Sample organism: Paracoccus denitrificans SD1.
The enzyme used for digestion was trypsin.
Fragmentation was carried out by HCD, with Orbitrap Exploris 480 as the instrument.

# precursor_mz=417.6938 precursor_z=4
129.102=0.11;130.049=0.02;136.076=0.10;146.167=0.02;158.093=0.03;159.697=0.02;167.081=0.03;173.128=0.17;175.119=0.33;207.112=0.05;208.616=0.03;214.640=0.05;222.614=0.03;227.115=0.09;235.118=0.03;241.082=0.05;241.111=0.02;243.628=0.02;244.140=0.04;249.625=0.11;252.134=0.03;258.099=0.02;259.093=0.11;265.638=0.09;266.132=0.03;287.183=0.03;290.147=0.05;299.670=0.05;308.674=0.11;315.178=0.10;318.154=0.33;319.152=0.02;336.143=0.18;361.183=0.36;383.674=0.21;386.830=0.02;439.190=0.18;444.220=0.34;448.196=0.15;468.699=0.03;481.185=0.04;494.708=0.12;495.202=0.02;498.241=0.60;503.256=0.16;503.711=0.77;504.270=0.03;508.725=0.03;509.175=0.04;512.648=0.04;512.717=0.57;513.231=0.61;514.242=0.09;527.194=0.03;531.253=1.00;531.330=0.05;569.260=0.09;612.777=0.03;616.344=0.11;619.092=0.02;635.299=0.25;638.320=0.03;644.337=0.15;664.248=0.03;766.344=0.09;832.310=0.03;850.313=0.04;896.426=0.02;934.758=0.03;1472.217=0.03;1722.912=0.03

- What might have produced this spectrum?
  SRAESIEEMHHADR
Confidence in the match: 99%

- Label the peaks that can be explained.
  b(5)+ 531.253
y(8)-H2O++ 503.711
y(4)+ 498.241
y(8)++ 512.717
y(3)+ 361.183
b(4)+ 444.220
y(1)+ 175.119
y(5)++ 318.154
y(5)+ 635.299
y(6)++ 383.674
y(7)-H2O++ 439.190
a(5)+ 503.256
y(7)++ 448.196
b(6)+ 644.337
internal-EE 259.093
y(4)++ 249.625
a(6)+ 616.344
b(3)+ 315.178
b(2)-NH3+ 227.115
y(9)++ 569.260
y(6)+ 766.344
y(2)+ 290.147
internal-EE-H2O 241.082
b(2)+ 244.140
internal-EEMH 527.194
y(10)++ 612.777
a(3)+ 287.183
b(9)-NH3++ 508.725
b(4)++ 222.614
b(5)++ 266.132
b(3)++ 158.093
y(4)-NH3++ 241.111

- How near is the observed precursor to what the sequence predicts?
  Theoretical m/z = 417.6943, thus error = -1.2 ppm.

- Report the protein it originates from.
  Bacterioferritin (Pden_0616, A1AZN4), residues 44 to 57.

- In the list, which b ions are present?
  b2, b3, b4, b5 and b6.